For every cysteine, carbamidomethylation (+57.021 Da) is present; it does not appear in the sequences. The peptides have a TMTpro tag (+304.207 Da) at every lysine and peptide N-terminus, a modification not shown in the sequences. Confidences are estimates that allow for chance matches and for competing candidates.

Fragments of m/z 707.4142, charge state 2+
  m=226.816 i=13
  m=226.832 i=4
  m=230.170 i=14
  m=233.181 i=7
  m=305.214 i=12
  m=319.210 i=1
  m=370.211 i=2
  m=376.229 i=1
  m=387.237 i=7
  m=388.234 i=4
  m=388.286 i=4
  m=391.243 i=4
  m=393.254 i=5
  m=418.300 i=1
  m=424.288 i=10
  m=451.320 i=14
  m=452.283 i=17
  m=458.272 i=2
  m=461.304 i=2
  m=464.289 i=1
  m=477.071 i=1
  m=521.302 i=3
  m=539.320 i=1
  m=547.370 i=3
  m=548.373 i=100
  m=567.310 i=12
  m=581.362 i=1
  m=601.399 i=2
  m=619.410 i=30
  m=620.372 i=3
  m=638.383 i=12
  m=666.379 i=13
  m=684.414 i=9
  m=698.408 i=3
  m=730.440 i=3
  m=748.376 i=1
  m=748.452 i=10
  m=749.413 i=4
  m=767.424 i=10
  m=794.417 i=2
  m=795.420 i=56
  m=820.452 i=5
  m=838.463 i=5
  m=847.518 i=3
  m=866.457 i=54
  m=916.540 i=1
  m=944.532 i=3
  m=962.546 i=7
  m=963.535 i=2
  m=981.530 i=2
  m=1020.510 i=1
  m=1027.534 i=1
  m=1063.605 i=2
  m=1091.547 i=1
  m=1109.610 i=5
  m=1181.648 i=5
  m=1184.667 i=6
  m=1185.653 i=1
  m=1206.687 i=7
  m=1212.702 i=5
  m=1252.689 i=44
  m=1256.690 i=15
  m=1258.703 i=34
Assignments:
ion	m/z
y1	451.320
y2	548.373
y3	619.410
y4	748.452
y5	847.518
y6	962.546
b1	452.283
b2	567.310
b3	666.379
b4	795.420
b5	866.457
y3-H2O	601.399
y4-H2O	730.440
y6-H2O	944.532
a1	424.288
a2	539.320
a3	638.383
a4	767.424
a5	838.463
precursor-H2O++	698.408
tag ion	305.214
Assignment: FS(fo)VEAPK
Assignment confidence: very likely
Formula: C53[13C]14H106N10[15N]4O18
Calculated monoisotopic mass: 1412.8161 Da
Precursor error: -1.6 ppm
Intensity explained: 61%

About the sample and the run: The sample was digested using trypsin. What were the spectra measured on? Orbitrap Fusion Lumos.